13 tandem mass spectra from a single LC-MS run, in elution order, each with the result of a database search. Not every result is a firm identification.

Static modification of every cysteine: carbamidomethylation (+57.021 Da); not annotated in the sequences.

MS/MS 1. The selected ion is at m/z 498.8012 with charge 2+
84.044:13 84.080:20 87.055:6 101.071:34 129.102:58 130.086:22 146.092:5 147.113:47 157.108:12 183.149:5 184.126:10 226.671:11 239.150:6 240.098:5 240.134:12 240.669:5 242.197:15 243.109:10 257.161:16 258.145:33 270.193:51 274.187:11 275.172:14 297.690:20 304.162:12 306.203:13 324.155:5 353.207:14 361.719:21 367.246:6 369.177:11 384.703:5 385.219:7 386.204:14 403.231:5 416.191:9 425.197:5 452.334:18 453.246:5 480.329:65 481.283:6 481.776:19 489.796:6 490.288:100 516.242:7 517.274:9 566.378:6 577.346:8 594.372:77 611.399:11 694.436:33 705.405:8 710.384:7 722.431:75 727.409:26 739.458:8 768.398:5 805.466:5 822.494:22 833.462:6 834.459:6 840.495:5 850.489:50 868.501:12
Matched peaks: 490.29 = precursor-17(2+), 594.37 = b5, 722.43 = b6, 480.33 = b4, 129.10 = y1-18, 270.19 = b2, 850.49 = b7, 147.11 = y1, 101.07 = Q immonium, 258.15 = y2-17, 694.44 = a6, 727.41 = y6, 822.49 = a7, 130.09 = y1-17, 361.72 = b6(2+), 297.69 = b5(2+), 84.08 = K-17 immonium, 452.33 = a4, 257.16 = y2-18, 242.20 = a2, 353.21 = b6-17(2+), 386.20 = y3-17, 275.17 = y2, 84.04 = Q-17 immonium, 243.11 = int(NQ), 517.27 = y4, 705.41 = b6-17, 577.35 = b5-17, 385.22 = y3-18, 710.38 = y6-17, 87.06 = N immonium, 834.46 = b7-17 13C, 489.80 = precursor-18(2+), 566.38 = a5, 833.46 = b7-17, 367.25 = b3, 840.50 = y7, 453.25 = int(PLNQ), 240.67 = b4(2+), 403.23 = y3
Suggested sequence: RLPLNQQK
How sure: 0.99
Other contenders: n/a
Stretches of unproven order: none

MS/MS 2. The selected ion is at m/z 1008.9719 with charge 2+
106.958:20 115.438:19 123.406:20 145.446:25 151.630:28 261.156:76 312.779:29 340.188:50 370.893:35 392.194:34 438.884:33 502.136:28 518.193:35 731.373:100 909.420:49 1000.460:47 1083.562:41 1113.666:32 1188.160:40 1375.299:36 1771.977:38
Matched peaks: 731.37 = y6, 261.16 = y2, 340.19 = int(PEL), 1000.46 = precursor-17(2+), 1083.56 = y9, 518.19 = int(PDGTM[Oxidation]), 392.19 = y3
Suggested sequence: LSPDGTM[Oxidation]TDHSKPELMNK
How sure: 0.60
Other contenders: n/a

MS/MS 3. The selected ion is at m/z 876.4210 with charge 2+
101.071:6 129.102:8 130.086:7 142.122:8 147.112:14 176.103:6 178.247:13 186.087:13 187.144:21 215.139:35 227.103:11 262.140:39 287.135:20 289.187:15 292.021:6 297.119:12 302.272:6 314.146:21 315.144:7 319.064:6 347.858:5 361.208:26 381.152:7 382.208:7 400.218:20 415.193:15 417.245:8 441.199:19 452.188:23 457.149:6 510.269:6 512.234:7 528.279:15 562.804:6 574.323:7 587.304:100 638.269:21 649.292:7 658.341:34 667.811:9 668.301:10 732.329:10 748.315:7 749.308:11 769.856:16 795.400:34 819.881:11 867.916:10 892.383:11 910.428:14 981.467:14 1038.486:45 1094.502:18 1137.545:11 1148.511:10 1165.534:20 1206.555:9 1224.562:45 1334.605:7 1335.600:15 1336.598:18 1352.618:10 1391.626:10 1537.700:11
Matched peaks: 587.30 = y5, 1224.56 = y11, 1038.49 = y10, 262.14 = y2, 215.14 = b2, 795.40 = y7, 658.34 = y6, 361.21 = y3, 187.14 = a2, 314.15 = int(GQQ), 1165.53 = b11, 400.22 = b4, 287.14 = int(TGQ), 441.20 = int(PEVD), 1094.50 = b10, 1336.60 = y12-17 13C, 1335.60 = y12-17, 415.19 = int(TGQQ), 528.28 = b5, 147.11 = y1, 981.47 = y9, 910.43 = y8, 186.09 = int(GQ), 227.10 = int(PE), 1137.55 = a11, 1537.70 = y14, 819.88 = y15(2+), 1352.62 = y12, 1148.51 = b11-17, 867.92 = precursor-17(2+), 1391.63 = b13, 668.30 = y12-17(2+), 732.33 = y13-17(2+), 1206.56 = y11-18, 667.81 = y12-18(2+), 129.10 = y1-18, 382.21 = b4-18, 1334.61 = y12-18, 130.09 = y1-17, 315.14 = int(QW), 381.15 = int(GADH), 101.07 = Q immonium, 510.27 = b5-18
Suggested sequence: LTGQQWGADHAPEVDK
How sure: 0.99
Other contenders: n/a
Stretches of unproven order: G3-Q4, P12-E13

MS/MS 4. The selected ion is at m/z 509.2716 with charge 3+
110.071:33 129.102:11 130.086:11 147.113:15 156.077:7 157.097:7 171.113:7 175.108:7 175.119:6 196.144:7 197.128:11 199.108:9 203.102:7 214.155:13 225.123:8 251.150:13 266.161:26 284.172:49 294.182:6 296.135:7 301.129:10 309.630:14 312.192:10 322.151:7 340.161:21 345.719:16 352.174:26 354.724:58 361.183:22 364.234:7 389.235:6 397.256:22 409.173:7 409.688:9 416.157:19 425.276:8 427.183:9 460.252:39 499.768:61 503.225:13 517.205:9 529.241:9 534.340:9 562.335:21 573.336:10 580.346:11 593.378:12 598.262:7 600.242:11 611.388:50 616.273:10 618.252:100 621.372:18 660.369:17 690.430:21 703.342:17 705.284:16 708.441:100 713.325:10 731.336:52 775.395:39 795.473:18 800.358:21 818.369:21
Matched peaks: 618.25 = b5, 708.44 = y6, 354.72 = y6(2+), 731.34 = b6, 611.39 = y5, 284.17 = y2, 110.07 = H immonium, 266.16 = y2-18, 397.26 = y3, 562.34 = int(PTLLH), 818.37 = b7, 340.16 = b3, 690.43 = y6-18, 800.36 = b7-18, 416.16 = int(HYD), 795.47 = y7, 703.34 = a6, 345.72 = y6-18(2+), 147.11 = y1, 309.63 = b5(2+), 503.23 = b4, 251.15 = int(LH), 593.38 = y5-18, 130.09 = y1-17, 129.10 = y1-18, 600.24 = b5-18, 312.19 = int(PTL), 713.33 = b6-18, 301.13 = int(HY), 409.69 = b7(2+), 517.21 = int(THYD), 199.11 = int(PT), 529.24 = int(HYDI), 425.28 = int(PTLL), 175.11 = a2, 322.15 = b3-18, 203.10 = b2, 364.23 = int(LLH), 171.11 = int(PT-28), 389.24 = y7-18(2+), 294.18 = int(PTL-18)
Suggested sequence: TTHYDISPTLLHK
How sure: 0.99
Other contenders: n/a
Stretches of unproven order: T9-L10
Looks chimeric with: QLDSIVGER, charge 2, m/z 508.77; its peaks: 175.12 = y1, 361.18 = y3, 460.25 = y4, 573.34 = y5, 660.37 = y6, 775.40 = y7

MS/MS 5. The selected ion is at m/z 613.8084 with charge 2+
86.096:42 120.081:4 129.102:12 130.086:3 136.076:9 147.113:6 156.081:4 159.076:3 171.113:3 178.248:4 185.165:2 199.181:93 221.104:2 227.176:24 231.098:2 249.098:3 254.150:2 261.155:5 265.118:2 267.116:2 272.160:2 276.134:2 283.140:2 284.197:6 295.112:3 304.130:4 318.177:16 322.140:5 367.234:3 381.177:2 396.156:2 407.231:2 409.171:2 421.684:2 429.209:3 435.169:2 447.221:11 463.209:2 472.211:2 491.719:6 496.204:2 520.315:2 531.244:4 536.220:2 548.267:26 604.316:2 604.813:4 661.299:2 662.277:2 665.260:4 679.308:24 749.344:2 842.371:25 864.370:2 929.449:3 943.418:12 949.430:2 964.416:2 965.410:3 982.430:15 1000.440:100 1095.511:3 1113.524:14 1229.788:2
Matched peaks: 1000.44 = y9, 199.18 = a2, 86.10 = L/I immonium, 548.27 = y5, 842.37 = y7, 227.18 = b2, 679.31 = y6, 318.18 = y3, 982.43 = y9-18, 1113.52 = y10, 943.42 = y8, 129.10 = y1-18, 447.22 = y4, 136.08 = Y immonium, 284.20 = b3, 491.72 = y9-18(2+), 147.11 = y1, 322.14 = int(GTY), 261.16 = y2, 304.13 = int(GTY-18), 531.24 = y5-17, 171.11 = int(LG), 159.08 = int(GT), 1095.51 = y10-18, 130.09 = y1-17, 295.11 = int(YM), 367.23 = b4-18, 429.21 = y4-18, 254.15 = int(LGT-18), 463.21 = y8-18(2+), 267.12 = int(YM-28), 231.10 = int(TE), 272.16 = int(LGT), 661.30 = y6-18, 662.28 = y6-17, 472.21 = y8(2+), 396.16 = int(TYM), 421.68 = y7(2+), 265.12 = int(TY)
Suggested sequence: LLGTYMTEGNK
How sure: 0.99
Other contenders: n/a
Stretches of unproven order: none

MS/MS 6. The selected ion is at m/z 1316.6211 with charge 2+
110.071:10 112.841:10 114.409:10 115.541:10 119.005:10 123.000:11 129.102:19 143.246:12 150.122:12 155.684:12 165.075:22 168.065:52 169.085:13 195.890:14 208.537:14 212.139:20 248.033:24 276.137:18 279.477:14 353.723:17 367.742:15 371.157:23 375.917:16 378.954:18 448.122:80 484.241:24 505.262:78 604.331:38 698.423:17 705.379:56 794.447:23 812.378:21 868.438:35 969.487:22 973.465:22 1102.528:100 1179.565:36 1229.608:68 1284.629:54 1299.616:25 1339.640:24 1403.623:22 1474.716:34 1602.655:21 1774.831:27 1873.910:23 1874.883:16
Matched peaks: 505.26 = y4, 1229.61 = y10, 705.38 = y6, 1284.63 = precursor-64(2+), 604.33 = y5, 868.44 = y7, 1474.72 = y13, 1774.83 = y16, 1299.62 = y11-17, 484.24 = int(PSGEI), 371.16 = int(PSGE), 1873.91 = y17, 794.45 = b8-64, 969.49 = y8, 973.47 = b9, 1403.62 = b14, 212.14 = b2-64, 129.10 = y1-18, 276.14 = b2
Suggested sequence: KM[Oxidation]PSGEIVDNAGTSPYTYTVTQEK
How sure: 0.90
Other contenders: n/a
Stretches of unproven order: K1-M2, P3-I7, N10-A11, G12-S14, P15-Y16, T21-K24

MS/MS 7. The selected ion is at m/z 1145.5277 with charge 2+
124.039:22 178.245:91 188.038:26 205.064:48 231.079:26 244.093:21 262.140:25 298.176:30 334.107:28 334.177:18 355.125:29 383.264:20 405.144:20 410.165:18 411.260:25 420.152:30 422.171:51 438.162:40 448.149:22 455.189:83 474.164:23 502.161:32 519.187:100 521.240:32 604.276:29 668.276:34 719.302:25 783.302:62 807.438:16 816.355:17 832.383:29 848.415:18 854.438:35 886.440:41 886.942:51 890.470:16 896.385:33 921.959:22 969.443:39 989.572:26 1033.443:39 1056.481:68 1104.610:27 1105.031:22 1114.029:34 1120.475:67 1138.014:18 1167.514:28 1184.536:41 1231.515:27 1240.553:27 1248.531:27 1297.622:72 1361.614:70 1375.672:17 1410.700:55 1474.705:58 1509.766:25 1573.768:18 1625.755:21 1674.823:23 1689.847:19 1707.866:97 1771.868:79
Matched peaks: 519.19 = b5, 1707.87 = y15-64, 455.19 = b5-64, 1771.87 = y15, 1297.62 = y11-64, 1361.61 = y11, 1056.48 = y9-64, 1120.48 = y9, 783.30 = y6, 1474.71 = y12, 1410.70 = y12-64, 886.94 = y15(2+) 13C, 422.17 = y3, 205.06 = b2, 886.44 = y15(2+), 1184.54 = y10-64, 1033.44 = y8, 969.44 = y8-64, 854.44 = y15-64(2+), 668.28 = y5, 896.39 = y7, 502.16 = b5-17, 521.24 = y4, 420.15 = a4, 298.18 = int(PTV), 832.38 = y7-64, 604.28 = y5-64, 334.11 = b3, 1248.53 = y10, 1231.52 = y10-17, 262.14 = y2, 719.30 = y6-64, 411.26 = int(PTVI), 1509.77 = y13-64, 1674.82 = y14, 448.15 = b4, 921.96 = y16(2+), 244.09 = int(EN), 405.14 = y3-17, 1573.77 = y13, 816.36 = b8
Suggested sequence: GM[Oxidation]ENAPTVILQSHIDM[Oxidation]VCDK
How sure: 0.99
Other contenders: n/a
Stretches of unproven order: G1-M2, D19-K20

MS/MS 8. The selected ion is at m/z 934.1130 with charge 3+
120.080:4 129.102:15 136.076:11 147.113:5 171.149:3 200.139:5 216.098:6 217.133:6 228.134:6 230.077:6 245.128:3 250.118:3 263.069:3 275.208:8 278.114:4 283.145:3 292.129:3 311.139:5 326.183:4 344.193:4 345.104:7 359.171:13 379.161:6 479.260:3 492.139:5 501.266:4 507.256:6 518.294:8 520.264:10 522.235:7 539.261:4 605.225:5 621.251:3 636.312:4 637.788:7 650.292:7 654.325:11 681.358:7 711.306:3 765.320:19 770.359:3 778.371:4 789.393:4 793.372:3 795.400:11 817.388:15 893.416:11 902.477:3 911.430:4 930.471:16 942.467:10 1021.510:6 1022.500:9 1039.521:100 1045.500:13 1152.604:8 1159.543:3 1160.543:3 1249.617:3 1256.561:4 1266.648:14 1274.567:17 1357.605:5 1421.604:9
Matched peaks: 1039.52 = y8, 765.32 = int(PFNYQD), 1274.57 = b10, 930.47 = b7, 129.10 = y1-18, 817.39 = b6, 1266.65 = y10, 1045.50 = b8, 359.17 = int(PFN), 654.33 = b5, 136.08 = Y immonium, 795.40 = y6, 520.26 = y8(2+), 942.47 = y7, 1421.60 = b11, 1022.50 = y8-17, 275.21 = y2, 1152.60 = y9, 518.29 = y4, 637.79 = b10(2+), 681.36 = y5, 522.24 = int(PFNY), 345.10 = int(DND), 650.29 = int(PFNYQ), 1021.51 = y8-18, 379.16 = int(SQY), 507.26 = b4, 228.13 = int(IN), 230.08 = int(DN), 216.10 = int(SQ), 492.14 = int(DNDM[Oxidation]), 1357.61 = b11-64, 147.11 = y1, 200.14 = int(IN-28), 311.14 = int(YF), 636.31 = b5-18, 344.19 = b3, 501.27 = y4-17, 120.08 = F immonium, 778.37 = y6-17, 1256.56 = b10-18, 278.11 = int(NY), 326.18 = b3-18, 789.39 = a6, 1249.62 = y10-17, 711.31 = b11(2+), 245.13 = b4-18(2+), 283.15 = int(YF-28), 250.12 = int(NY-28), 902.48 = a7, 1160.54 = b9 13C, 479.26 = a4, 292.13 = int(QY), 1159.54 = b9, 263.07 = int(DM[Oxidation])
Suggested sequence: KSQYFYIDNDM[Oxidation]INIPFNYQDKK
How sure: 0.99
Other contenders: n/a
Stretches of unproven order: K1-Q3, Q19-D20

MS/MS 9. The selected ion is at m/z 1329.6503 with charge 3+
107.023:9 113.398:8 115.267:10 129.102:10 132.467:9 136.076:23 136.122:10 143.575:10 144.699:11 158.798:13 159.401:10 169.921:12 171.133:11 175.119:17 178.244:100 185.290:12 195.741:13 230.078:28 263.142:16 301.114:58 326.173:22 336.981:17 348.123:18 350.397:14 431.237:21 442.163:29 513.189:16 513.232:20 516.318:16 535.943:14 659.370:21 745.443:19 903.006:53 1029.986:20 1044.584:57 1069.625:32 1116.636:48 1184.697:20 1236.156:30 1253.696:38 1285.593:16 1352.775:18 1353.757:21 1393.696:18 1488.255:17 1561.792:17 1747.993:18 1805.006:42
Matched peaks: 301.11 = b3, 903.01 = y18(2+), 1116.64 = y11, 1805.01 = y18, 1253.70 = y12, 230.08 = b2, 136.08 = Y immonium, 431.24 = y4, 1352.78 = y13, 1747.99 = y17, 175.12 = y1
Suggested sequence: DNALGVSQYGQM[Oxidation]TAGSYM[Oxidation]YIGPQGIVHGTTITVLNAAR
How sure: 0.60
Other contenders: n/a

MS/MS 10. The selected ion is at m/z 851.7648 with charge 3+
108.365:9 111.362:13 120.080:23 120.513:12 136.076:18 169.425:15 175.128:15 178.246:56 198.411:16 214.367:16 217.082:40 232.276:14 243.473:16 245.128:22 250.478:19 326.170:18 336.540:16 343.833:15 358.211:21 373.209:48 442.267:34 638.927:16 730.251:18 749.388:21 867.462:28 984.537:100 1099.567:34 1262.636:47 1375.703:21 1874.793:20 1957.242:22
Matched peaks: 984.54 = y9, 373.21 = y3, 1262.64 = y11, 217.08 = b2, 1099.57 = y10, 120.08 = F immonium, 245.13 = int(PF), 1375.70 = y12, 749.39 = int(PFILYD), 358.21 = int(PFI), 136.08 = Y immonium
Suggested sequence: TDIGEFSAPFILYDPSGEIKPEK
How sure: 0.90
Other contenders: n/a
Stretches of unproven order: T1-D2, I3-I11, P15-K20, P21-K23

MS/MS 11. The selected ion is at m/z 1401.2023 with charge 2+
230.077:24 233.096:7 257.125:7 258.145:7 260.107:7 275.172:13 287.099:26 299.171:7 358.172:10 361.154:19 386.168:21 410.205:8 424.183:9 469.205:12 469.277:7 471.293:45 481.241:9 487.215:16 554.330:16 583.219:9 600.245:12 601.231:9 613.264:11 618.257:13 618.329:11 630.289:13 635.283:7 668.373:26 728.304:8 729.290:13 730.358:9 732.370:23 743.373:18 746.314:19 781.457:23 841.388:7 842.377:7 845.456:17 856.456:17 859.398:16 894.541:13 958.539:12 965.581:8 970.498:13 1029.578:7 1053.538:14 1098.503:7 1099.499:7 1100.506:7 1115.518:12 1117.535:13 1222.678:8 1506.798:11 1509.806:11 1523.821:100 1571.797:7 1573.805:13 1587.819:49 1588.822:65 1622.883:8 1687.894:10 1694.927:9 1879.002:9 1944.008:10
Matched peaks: 471.29 = y5, 668.37 = y7-64, 287.10 = b3, 230.08 = b2, 781.46 = y8-64, 732.37 = y7, 361.15 = int(TMQ), 845.46 = y8, 554.33 = y6-64, 894.54 = y9-64, 275.17 = y3, 1573.81 = y15, 958.54 = y9, 618.33 = y6, 1509.81 = y15-64, 965.58 = y10-64, 257.13 = int(GQA), 299.17 = int(QIG), 258.15 = y3-17, 1029.58 = y10
Suggested sequence: NDGITMQIGQAVPGFNEALLNM[Oxidation]PVGAK
How sure: 0.90
Other contenders: n/a
Stretches of unproven order: N1-D2, I4-V12, P13-E17, P23-V24, G25-K27

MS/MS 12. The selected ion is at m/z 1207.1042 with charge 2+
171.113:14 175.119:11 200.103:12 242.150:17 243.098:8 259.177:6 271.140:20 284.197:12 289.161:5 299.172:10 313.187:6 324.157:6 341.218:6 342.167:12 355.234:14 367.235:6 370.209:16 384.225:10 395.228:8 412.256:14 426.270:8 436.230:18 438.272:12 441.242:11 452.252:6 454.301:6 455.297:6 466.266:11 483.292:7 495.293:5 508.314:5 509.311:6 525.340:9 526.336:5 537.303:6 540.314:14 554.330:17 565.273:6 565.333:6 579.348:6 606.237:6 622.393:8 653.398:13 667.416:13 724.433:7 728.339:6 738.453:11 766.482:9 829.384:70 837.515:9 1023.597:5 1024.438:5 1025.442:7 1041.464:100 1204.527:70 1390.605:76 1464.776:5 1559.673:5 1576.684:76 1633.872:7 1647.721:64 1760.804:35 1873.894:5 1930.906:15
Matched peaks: 1041.46 = y8, 1390.61 = y10, 1576.68 = y11, 829.38 = y6, 1204.53 = y9, 1647.72 = y12, 1760.80 = y13, 271.14 = int(AAQ), 436.23 = y3, 242.15 = b3, 370.21 = b4, 1930.91 = y15, 412.26 = int(QLGL), 171.11 = b2, 355.23 = int(GLLA), 540.31 = b6, 653.40 = b7, 284.20 = int(LGL), 200.10 = int(AQ), 466.27 = b5-17, 175.12 = y1, 384.23 = int(AAQL), 299.17 = int(QLG), 766.48 = b8, 837.52 = b9, 483.29 = b5, 313.19 = int(AQL), 606.24 = int(PDTYE), 455.30 = a5, 728.34 = y5, 565.27 = y4, 1873.89 = y14, 1024.44 = y8-17, 1023.60 = b10, 289.16 = y2
Suggested sequence: VAAQLGLLAWWYPDTYEFNR
How sure: 0.99
Other contenders: n/a
Stretches of unproven order: V1-A2, P13-D14

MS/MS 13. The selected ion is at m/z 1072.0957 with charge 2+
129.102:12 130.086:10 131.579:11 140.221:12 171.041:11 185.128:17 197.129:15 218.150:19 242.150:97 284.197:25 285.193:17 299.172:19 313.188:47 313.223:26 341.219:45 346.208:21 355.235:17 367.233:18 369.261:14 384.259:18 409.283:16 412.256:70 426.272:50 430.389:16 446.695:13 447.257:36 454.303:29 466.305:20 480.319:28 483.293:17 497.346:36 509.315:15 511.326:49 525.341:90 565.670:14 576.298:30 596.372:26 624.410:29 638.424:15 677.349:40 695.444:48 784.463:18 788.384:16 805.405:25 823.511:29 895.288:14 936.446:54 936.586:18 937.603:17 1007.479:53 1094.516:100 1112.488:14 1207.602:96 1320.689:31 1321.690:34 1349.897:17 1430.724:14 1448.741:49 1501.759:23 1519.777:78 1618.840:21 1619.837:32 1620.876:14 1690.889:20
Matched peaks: 1094.52 = y11, 242.15 = b3, 1207.60 = y12, 525.34 = b6, 1519.78 = y15, 412.26 = int(VAQI), 936.45 = y9, 1007.48 = y10, 426.27 = int(AQIL), 1448.74 = y14, 695.44 = b8, 313.19 = int(AQI), 341.22 = b4, 677.35 = y7, 497.35 = a6, 447.26 = y5, 1321.69 = y13 13C, 1619.84 = y16 13C, 1320.69 = y13, 576.30 = y6, 454.30 = b5, 823.51 = b9, 624.41 = b7, 313.22 = a4, 805.41 = y8, 284.20 = int(ALV), 1501.76 = y15-18, 1618.84 = y16, 346.21 = y4, 218.15 = y2, 299.17 = int(VAQ), 936.59 = b10, 185.13 = int(AL), 355.24 = int(QIL), 788.38 = y8-17, 1430.72 = y14-18, 129.10 = y1-18, 130.09 = y1-17
Suggested sequence: GALVLAVAQILSAMQTETGAAK
How sure: 0.99
Other contenders: n/a
Stretches of unproven order: G1-L3, G19-A20, A21-K22

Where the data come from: Sample: Prevotella intermedia ATCC 25611 = DSM 20706. Prevotella intermedia was fractionated into membrane, soluble, detergent-extracted inner membrane and outer membrane vesicle samples to characterise its O-glycoproteome. Some membrane and vesicle samples were partially deglycosylated with trifluoromethanesulfonic acid. Proteins were separated by SDS-PAGE into 12 gel segments, digested and analysed by LC-MS/MS. Sample conditions: strain: ATCC 25611. The protease here was trypsin. Acquired on Orbitrap Fusion Lumos.